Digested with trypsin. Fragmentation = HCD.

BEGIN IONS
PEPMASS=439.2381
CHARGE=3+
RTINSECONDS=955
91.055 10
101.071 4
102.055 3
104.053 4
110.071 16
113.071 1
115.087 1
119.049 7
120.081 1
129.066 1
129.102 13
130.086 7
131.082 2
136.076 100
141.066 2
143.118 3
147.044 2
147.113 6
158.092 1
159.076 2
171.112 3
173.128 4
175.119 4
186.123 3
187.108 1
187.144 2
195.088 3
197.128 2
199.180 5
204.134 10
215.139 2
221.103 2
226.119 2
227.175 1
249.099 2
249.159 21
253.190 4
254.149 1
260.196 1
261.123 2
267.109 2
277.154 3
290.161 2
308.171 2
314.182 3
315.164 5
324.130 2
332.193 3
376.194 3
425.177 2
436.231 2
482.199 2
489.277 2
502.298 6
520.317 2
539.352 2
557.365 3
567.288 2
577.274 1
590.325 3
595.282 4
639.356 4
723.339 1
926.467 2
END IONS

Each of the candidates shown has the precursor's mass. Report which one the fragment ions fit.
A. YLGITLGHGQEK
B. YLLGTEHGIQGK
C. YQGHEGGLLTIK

B - YLLGTEHGIQGK. Match counts for b and y ions: 2 for A, 7 for B and 2 for C.

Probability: 99%
Peak labels: y1 (147.113), y2 (204.134), y3 (332.193), y5 (502.298), y6 (639.356), y9 (926.467), b2 (277.154), y1-H2O (129.102), y1-NH3 (130.086), y2-H2O (186.123), y2-NH3 (187.108), y3-H2O (314.182), y3-NH3 (315.164), y7-NH3^2 (376.194), a2 (249.159), internal GT-CO (131.082), internal GT-H2O (141.066), internal LG-CO (143.118), internal GT (159.076), internal LG (171.112), internal HG (195.088), internal LL-CO (199.180), internal LL (227.175), internal EH-H2O (249.099), internal EH (267.109), internal HGI (308.171), internal EHG (324.130), internal GTEH (425.177), internal HGIQ (436.231), Imm-Q (101.071), Imm-E (102.055), Imm-H (110.071), Imm-Y (136.076)